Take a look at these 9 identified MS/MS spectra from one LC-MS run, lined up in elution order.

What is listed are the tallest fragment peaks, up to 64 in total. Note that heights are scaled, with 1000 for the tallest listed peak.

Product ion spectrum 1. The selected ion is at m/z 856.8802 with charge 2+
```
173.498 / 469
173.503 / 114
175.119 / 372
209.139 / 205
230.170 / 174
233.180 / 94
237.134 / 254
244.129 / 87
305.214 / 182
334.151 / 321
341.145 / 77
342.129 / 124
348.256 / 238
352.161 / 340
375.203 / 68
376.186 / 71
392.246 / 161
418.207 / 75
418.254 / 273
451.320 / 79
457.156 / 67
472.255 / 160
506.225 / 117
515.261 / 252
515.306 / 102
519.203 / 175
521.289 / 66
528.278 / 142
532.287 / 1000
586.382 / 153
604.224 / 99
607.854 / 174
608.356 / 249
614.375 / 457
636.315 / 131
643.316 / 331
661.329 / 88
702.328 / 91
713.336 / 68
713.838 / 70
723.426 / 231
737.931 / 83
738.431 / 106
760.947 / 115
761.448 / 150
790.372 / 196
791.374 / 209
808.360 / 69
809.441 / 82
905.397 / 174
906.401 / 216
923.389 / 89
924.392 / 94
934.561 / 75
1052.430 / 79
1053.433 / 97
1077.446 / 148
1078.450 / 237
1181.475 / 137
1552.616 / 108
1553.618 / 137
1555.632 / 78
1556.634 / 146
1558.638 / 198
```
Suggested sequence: [TMTpro]-SEDGDDEEPPYR - confident
Peaks accounted for: y1 (175.119) | y4 (532.287) | y5 (661.329) | y6 (790.372) | y7 (905.397) | y9 (1077.446) | b1 (392.246) | b2 (521.289) | b3 (636.315) | b5 (808.360) | b6 (923.389) | b7 (1052.430) | b8 (1181.475) | y3-NH3 (418.207) | y4-NH3 (515.261) | y5-H2O (643.316) | whole tag (305.214) | b6 isotope (924.392) | b7 isotope (1053.433)

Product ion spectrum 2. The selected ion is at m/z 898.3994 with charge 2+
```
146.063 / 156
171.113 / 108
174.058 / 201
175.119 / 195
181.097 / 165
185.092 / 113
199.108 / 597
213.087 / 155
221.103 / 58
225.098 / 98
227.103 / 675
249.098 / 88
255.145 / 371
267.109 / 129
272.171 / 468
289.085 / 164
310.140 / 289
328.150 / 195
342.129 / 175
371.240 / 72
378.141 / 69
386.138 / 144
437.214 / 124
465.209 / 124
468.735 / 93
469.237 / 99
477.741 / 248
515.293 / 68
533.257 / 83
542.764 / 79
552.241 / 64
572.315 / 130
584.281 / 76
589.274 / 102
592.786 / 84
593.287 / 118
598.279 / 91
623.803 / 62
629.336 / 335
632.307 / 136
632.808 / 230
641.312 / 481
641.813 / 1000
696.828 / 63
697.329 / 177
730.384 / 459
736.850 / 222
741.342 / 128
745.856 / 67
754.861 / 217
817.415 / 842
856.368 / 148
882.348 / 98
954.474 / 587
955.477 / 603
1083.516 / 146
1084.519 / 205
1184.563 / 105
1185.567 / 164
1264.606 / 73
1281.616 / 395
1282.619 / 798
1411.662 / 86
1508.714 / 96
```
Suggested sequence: [Acetyl]-MDPEPTEHSTGGGSVPR - confident
Peaks accounted for: y1 (175.119) | y2 (272.171) | y3 (371.240) | y5 (515.293) | y6 (572.315) | y7 (629.336) | y8 (730.384) | y9 (817.415) | y10 (954.474) | y10++ (477.741) | y11 (1083.516) | y12 (1184.563) | y12++ (592.786) | y13 (1281.616) | y13++ (641.312) | b1 (174.058) | b2 (289.085) | b3 (386.138) | y2-NH3 (255.145) | y10-H2O++ (468.735) | y11-H2O++ (533.257) | y13-H2O++ (632.307) | y14-H2O++ (696.828) | a1 (146.063) | PT-CO internal (171.113) | PT-H2O internal (181.097) | DP-CO internal (185.092) | PT internal (199.108) | DP internal (213.087) | HS internal (225.098) | PE internal (227.103) | EH-H2O internal (249.098) | EH internal (267.109) | EPT-H2O internal (310.140) | EPT internal (328.150) | DPE internal (342.129) | PTEH internal (465.209) | PTEHS internal (552.241) | y10-H2O++ isotope (469.237) | y12++ isotope (593.287) | y10 isotope (955.477)

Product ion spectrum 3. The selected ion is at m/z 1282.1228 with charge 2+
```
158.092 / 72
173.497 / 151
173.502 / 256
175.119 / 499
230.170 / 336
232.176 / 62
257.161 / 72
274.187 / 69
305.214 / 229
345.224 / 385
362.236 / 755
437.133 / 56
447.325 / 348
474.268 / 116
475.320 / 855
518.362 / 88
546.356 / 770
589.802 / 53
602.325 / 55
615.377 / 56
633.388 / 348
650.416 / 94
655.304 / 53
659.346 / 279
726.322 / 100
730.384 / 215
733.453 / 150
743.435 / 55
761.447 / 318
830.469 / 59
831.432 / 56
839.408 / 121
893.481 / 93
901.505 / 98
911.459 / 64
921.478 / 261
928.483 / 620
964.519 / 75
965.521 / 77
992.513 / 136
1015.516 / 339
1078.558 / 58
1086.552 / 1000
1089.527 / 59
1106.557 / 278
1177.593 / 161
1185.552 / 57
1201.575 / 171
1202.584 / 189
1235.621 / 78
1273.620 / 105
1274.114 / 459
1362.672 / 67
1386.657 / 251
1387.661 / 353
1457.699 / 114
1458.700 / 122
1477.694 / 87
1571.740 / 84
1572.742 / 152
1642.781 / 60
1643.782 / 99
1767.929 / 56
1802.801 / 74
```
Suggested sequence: [TMTpro]-GLASQC[Carbamidomethyl]ANAGQDASPTAGQEAVR - confident
Peaks accounted for: y1 (175.119) | y2 (274.187) | y3 (345.224) | y4 (474.268) | y5 (602.325) | y6 (659.346) | y7 (730.384) | y8 (831.432) | y9 (928.483) | y10 (1015.516) | y11 (1086.552) | y12 (1201.575) | y14 (1386.657) | y15 (1457.699) | y16 (1571.740) | y17 (1642.781) | y18 (1802.801) | b1 (362.236) | b2 (475.320) | b3 (546.356) | b4 (633.388) | b5 (761.447) | b6 (921.478) | b7 (992.513) | b8 (1106.557) | b9 (1177.593) | b11 (1362.672) | b12 (1477.694) | y1-NH3 (158.092) | y2-NH3 (257.161) | y9-NH3 (911.459) | b4-H2O (615.377) | b5-H2O (743.435) | b8-NH3 (1089.527) | a2 (447.325) | a3 (518.362) | a5 (733.453) | a6 (893.481) | a7 (964.519) | a8 (1078.558) | precursor-NH3++ (1273.620) | whole tag (305.214) | a7 isotope (965.521) | y12 isotope (1202.584) | y14 isotope (1387.661) | y15 isotope (1458.700) | y16 isotope (1572.742) | y17 isotope (1643.782)

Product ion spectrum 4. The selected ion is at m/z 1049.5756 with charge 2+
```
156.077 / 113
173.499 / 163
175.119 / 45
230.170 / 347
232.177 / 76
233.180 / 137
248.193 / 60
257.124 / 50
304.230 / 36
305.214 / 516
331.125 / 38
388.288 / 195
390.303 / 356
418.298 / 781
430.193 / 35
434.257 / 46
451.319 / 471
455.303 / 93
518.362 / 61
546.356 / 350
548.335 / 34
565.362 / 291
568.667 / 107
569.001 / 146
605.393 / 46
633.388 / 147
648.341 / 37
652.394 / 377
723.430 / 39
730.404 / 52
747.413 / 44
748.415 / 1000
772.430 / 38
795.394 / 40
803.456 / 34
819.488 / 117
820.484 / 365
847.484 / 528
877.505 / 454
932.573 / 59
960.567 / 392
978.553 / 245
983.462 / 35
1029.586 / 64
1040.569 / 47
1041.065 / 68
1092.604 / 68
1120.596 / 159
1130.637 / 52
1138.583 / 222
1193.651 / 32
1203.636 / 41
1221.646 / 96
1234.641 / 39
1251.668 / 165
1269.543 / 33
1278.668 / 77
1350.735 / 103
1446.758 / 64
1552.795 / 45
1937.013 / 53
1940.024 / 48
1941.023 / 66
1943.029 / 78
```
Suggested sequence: [TMTpro]-LQSDVLC[Carbamidomethyl]TGPASNK[TMTpro] - confident
Peaks accounted for: y1 (451.319) | y2 (565.362) | y3 (652.394) | y4 (723.430) | y5 (820.484) | y6 (877.505) | y7 (978.553) | y8 (1138.583) | y9 (1251.668) | y10 (1350.735) | y12 (1552.795) | b1 (418.298) | b2 (546.356) | b3 (633.388) | b4 (748.415) | b5 (847.484) | b6 (960.567) | b7 (1120.596) | b8 (1221.646) | b9 (1278.668) | b11 (1446.758) | y2-NH3 (548.335) | y5-NH3 (803.456) | y9-NH3 (1234.641) | b4-H2O (730.404) | b8-H2O (1203.636) | a1 (390.303) | a2 (518.362) | a3 (605.393) | a5 (819.488) | a6 (932.573) | a7 (1092.604) | a8 (1193.651) | precursor-H2O++ (1040.569) | precursor-NH3++ (1041.065) | QSD internal (331.125) | QSDV internal (430.193) | whole tag (305.214)

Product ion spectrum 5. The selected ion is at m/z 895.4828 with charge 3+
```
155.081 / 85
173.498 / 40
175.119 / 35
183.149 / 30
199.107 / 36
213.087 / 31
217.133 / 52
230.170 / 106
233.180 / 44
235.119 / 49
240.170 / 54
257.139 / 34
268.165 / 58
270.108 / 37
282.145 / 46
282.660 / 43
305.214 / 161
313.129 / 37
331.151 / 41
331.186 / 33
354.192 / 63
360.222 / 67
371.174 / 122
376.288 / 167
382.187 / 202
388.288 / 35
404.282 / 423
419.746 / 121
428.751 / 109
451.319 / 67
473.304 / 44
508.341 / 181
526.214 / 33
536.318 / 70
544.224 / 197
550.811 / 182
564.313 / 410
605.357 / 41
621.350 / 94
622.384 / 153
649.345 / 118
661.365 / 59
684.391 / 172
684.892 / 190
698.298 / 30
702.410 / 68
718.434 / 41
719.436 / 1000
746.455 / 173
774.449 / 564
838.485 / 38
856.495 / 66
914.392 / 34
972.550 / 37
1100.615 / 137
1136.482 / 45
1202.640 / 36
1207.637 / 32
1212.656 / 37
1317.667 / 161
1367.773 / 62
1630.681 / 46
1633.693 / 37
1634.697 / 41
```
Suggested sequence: [TMTpro]-VC[Carbamidomethyl]PLPTTEDPGLPFHPNGK[TMTpro] - confident
Peaks accounted for: y1 (451.319) | y2 (508.341) | y3 (622.384) | y4 (719.436) | y4++ (360.222) | y5 (856.495) | y5++ (428.751) | y7 (1100.615) | y7++ (550.811) | y10 (1367.773) | y10++ (684.391) | b1 (404.282) | b2 (564.313) | b3 (661.365) | b4 (774.449) | b6 (972.550) | b8 (1202.640) | b9 (1317.667) | y3-NH3 (605.357) | y4-NH3 (702.410) | a1 (376.288) | a2 (536.318) | a4 (746.455) | PG internal (155.081) | PT internal (199.107) | DP internal (213.087) | HP internal (235.119) | PGL internal (268.165) | DPG internal (270.108) | C[Carbamidomethyl]PL internal (371.174) | PFH internal (382.187) | PTTED internal (544.224) | PGLPFH internal (649.345) | whole tag (305.214) | y10++ isotope (684.892)

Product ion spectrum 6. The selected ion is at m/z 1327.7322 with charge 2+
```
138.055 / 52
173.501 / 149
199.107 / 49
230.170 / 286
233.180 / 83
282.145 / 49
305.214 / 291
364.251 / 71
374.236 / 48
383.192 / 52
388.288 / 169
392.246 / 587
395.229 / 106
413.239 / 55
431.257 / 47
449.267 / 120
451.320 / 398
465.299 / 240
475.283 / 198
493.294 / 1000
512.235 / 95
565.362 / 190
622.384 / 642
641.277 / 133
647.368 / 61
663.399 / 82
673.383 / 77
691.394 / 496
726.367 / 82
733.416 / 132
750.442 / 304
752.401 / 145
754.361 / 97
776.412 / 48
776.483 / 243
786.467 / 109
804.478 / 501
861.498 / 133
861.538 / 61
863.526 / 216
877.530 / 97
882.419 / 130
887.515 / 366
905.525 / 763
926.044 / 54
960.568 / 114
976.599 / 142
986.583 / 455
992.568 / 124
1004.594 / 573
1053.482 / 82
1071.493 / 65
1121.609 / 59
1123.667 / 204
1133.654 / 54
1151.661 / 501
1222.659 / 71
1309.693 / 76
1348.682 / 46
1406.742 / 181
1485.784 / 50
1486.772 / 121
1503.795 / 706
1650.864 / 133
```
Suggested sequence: [TMTpro]-STPTLTVFPPSTEELQGNK[TMTpro] - confident
Peaks accounted for: y1 (451.320) | y2 (565.362) | y3 (622.384) | y4 (750.442) | y5 (863.526) | y6 (992.568) | y7 (1121.609) | y8 (1222.659) | y9 (1309.693) | y10 (1406.742) | y11 (1503.795) | y11++ (752.401) | y12 (1650.864) | b1 (392.246) | b2 (493.294) | b4 (691.394) | b5 (804.478) | b6 (905.525) | b7 (1004.594) | b8 (1151.661) | y4-NH3 (733.416) | y11-H2O (1485.784) | y11-NH3 (1486.772) | b2-H2O (475.283) | b4-H2O (673.383) | b5-H2O (786.467) | b6-H2O (887.515) | b7-H2O (986.583) | b8-H2O (1133.654) | a1 (364.251) | a2 (465.299) | a4 (663.399) | a5 (776.483) | a6 (877.530) | a7 (976.599) | a8 (1123.667) | TP internal (199.107) | PPS internal (282.145) | PPST internal (383.192) | TPTL internal (413.239) | PPSTE internal (512.235) | PPSTEE internal (641.277) | whole tag (305.214)

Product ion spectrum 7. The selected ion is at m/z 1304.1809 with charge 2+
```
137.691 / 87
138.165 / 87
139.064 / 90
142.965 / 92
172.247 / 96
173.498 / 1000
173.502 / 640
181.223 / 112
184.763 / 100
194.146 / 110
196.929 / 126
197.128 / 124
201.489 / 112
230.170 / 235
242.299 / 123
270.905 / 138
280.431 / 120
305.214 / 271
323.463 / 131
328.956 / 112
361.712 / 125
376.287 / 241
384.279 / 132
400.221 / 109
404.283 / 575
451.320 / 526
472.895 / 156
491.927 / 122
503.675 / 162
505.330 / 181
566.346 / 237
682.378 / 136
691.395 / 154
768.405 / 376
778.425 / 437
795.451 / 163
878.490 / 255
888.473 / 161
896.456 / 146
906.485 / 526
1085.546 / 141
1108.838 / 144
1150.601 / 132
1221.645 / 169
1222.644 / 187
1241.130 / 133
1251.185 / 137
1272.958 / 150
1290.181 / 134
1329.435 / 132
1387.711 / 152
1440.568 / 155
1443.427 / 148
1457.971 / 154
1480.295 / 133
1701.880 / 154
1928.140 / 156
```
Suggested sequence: [TMTpro]-VTEGSQPFAPVFFQSDDK[TMTpro] - confident
Peaks accounted for: y1 (451.320) | y2 (566.346) | y4 (768.405) | y5 (896.456) | y12 (1701.880) | b1 (404.283) | b2 (505.330) | b4 (691.395) | b5 (778.425) | b6 (906.485) | b8 (1150.601) | b9 (1221.645) | b6-H2O (888.473) | a1 (376.287) | a6 (878.490) | whole tag (305.214) | b9 isotope (1222.644)

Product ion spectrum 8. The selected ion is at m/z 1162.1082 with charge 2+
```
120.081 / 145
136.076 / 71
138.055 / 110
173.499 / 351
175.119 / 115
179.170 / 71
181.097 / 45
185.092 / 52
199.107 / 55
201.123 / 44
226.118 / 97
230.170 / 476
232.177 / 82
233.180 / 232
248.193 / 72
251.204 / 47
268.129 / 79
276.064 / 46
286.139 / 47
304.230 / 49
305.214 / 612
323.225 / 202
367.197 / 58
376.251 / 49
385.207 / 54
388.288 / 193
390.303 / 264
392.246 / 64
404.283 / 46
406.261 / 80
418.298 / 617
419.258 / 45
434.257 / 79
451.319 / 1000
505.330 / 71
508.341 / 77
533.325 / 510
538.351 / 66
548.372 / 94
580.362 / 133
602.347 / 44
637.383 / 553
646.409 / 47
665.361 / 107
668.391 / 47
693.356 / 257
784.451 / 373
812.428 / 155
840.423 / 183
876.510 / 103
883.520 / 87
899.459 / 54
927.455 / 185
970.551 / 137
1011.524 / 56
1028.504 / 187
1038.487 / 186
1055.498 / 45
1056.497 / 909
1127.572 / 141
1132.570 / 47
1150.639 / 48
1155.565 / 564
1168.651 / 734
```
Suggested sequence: [TMTpro]-IDC[Carbamidomethyl]FSEVPTSVFGEK[TMTpro] - confident
Peaks accounted for: y1 (451.319) | y2 (580.362) | y3 (637.383) | y4 (784.451) | y5 (883.520) | y6 (970.551) | y8 (1168.651) | b1 (418.298) | b2 (533.325) | b3 (693.356) | b4 (840.423) | b5 (927.455) | b6 (1056.497) | b7 (1155.565) | y8-H2O (1150.639) | b6-H2O (1038.487) | a1 (390.303) | a2 (505.330) | a3 (665.361) | a4 (812.428) | a5 (899.459) | a6 (1028.504) | a7 (1127.572) | PT-H2O internal (181.097) | PT internal (199.107) | PTS-H2O internal (268.129) | DC[Carbamidomethyl] internal (276.064) | PTS internal (286.139) | VPTS internal (385.207) | Imm-F (120.081) | whole tag (305.214)

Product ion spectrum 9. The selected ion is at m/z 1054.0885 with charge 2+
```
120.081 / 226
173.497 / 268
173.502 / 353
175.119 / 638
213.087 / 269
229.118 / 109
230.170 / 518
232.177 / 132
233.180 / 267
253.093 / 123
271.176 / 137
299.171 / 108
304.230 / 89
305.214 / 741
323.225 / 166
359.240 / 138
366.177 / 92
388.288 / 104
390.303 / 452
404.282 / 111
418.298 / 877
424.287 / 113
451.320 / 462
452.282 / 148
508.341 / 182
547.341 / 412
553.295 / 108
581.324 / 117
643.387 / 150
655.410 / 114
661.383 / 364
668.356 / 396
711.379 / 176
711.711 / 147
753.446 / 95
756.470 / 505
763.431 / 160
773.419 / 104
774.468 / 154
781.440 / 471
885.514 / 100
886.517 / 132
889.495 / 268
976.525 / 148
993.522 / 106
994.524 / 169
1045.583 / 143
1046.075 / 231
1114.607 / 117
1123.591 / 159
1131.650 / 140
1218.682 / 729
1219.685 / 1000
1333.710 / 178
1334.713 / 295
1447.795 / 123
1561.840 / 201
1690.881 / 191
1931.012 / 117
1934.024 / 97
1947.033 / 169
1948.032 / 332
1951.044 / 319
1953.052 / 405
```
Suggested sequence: [TMTpro]-LENIDSFVELGQVALR - confident
Peaks accounted for: y1 (175.119) | y3 (359.240) | y6 (643.387) | y7 (756.470) | y8 (885.514) | y10 (1131.650) | y11 (1218.682) | y12 (1333.710) | b1 (418.298) | b2 (547.341) | b3 (661.383) | b4 (774.468) | b5 (889.495) | b6 (976.525) | b7 (1123.591) | y2-NH3 (271.176) | a1 (390.303) | precursor-NH3++ (1045.583) | LGQ internal (299.171) | Imm-F (120.081) | whole tag (305.214) | precursor-NH3++ isotope (1046.075) | y11 isotope (1219.685)

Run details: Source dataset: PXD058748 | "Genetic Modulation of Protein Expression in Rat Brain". The sample was obtained from Rattus norvegicus. Whole brain lysed in urea, Lys-C and trypsin digestion, 11-plex or 16-plex TMT labelling, offline basic reversed-phase fractionation, acidic LC-MS/MS on Orbitrap Fusion. Recorded for this sample: material: whole brain. The digest was prepared with trypsin. Acquired on Orbitrap Fusion with HCD.